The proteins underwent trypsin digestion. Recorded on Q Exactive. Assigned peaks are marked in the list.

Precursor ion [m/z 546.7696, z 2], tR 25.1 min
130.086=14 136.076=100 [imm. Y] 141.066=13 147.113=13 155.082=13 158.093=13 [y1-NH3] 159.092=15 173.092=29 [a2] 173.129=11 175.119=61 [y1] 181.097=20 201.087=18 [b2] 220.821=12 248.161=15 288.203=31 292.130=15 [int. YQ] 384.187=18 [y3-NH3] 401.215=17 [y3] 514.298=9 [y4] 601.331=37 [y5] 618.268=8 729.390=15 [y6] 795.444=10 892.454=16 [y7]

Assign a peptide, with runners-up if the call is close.
AEYQSLPER
Probability: 99%